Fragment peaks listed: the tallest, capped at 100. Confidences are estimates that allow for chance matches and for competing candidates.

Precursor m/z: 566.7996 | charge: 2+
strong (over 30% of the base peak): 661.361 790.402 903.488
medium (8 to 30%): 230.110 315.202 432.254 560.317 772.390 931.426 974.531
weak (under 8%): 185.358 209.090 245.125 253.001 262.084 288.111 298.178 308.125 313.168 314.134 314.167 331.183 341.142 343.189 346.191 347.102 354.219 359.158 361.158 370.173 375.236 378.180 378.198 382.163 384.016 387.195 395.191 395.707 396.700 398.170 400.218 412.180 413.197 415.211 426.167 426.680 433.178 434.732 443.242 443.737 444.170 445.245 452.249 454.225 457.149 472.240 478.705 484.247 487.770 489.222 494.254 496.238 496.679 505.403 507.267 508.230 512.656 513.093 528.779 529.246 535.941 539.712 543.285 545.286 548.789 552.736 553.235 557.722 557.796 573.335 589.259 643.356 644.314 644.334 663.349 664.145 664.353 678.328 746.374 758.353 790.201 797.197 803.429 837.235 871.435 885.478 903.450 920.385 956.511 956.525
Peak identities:
| m/z | ion |
|---|---|
| 375.24 | y3 |
| 432.25 | y4 |
| 560.32 | y5 |
| 661.36 | y6 |
| 331.18 | y6^2+ |
| 790.40 | y7 |
| 395.71 | y7^2+ |
| 903.49 | y8 |
| 452.25 | y8^2+ |
| 974.53 | y9 |
| 487.77 | y9^2+ |
| 230.11 | b3 |
| 472.24 | b5 |
| 758.35 | b8 |
| 871.44 | b9 |
| 245.13 | y2-NH3 |
| 543.29 | y5-NH3 |
| 643.36 | y6-H2O |
| 644.33 | y6-NH3 |
| 772.39 | y7-H2O |
| 387.20 | y7-NH3^2+ |
| 885.48 | y8-H2O |
| 443.24 | y8-H2O^2+ |
| 443.74 | y8-NH3^2+ |
| 956.51 | y9-H2O |
| 454.23 | b5-H2O |
| 557.80 | precursor-H2O^2+ |
| 341.14 | internal ETQ-H2O |
| 359.16 | internal ETQ |
| 400.22 | internal TQGL |
ID: SAAIETQGLSR (prob. 60%); or SAALETQGLSR (prob. 35%)
I/L variants: identical fragment masses.

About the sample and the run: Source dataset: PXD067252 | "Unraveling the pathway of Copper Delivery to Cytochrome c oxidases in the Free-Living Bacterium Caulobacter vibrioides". The sample was prepared from Caulobacter vibrioides NA1000. Peptides were produced with trypsin as the protease. Spectra were acquired on timsTOF Pro.